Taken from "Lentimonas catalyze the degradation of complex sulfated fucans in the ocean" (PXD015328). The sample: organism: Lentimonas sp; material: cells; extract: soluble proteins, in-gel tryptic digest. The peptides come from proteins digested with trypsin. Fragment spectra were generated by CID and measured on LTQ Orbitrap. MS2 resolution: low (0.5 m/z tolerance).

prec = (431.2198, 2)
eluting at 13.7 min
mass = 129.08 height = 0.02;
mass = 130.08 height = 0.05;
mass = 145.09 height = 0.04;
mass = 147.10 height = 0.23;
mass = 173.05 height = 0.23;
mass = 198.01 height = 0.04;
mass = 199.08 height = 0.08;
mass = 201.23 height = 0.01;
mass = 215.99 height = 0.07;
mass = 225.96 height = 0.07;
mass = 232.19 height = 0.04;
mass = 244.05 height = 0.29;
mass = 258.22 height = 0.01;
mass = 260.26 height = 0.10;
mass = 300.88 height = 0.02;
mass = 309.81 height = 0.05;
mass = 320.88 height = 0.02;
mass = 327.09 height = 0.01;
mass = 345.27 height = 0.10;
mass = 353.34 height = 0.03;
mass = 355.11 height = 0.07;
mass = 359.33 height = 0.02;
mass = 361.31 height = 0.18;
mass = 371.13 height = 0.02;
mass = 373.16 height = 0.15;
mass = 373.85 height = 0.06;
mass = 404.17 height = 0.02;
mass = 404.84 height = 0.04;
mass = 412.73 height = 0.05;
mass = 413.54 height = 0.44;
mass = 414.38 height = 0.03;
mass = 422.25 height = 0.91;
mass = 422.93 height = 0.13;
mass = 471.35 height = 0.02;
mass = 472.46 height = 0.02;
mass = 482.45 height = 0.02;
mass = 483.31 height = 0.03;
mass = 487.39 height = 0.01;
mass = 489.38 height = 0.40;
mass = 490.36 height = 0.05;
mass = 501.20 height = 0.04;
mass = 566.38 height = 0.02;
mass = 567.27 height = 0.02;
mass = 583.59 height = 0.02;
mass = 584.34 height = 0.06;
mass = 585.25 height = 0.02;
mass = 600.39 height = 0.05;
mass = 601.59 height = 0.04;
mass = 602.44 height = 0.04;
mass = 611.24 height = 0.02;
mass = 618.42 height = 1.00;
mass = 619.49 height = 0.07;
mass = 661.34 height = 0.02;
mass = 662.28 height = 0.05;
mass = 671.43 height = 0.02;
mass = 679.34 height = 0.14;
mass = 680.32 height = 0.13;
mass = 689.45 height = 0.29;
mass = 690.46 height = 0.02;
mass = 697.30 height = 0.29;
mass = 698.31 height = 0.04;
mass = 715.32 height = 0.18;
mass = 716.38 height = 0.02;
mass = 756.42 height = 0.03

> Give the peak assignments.
618.42 = y5; 422.25 = prec-H2O^2; 489.38 = y4; 244.05 = b3; 689.45 = y6; 697.30 = b7-H2O; 147.10 = y1; 173.05 = b2; 361.31 = y3; 715.32 = b7; 373.16 = b4; 260.26 = y2; 345.27 = y6^2 or a4; 355.11 = b4-H2O; 619.49 = y5 isotope; 584.34 = b6-H2O; 373.85 = y7^2; 309.81 = y5^2; 130.08 = y1-NH3; 600.39 = y5-H2O; 490.36 = y4 isotope; 501.20 = b5; 145.09 = a2; 483.31 = b5-H2O; 690.46 = y6 isotope; 471.35 = y4-H2O; 716.38 = b7 isotope

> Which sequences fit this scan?
- DGAEQTIK	very high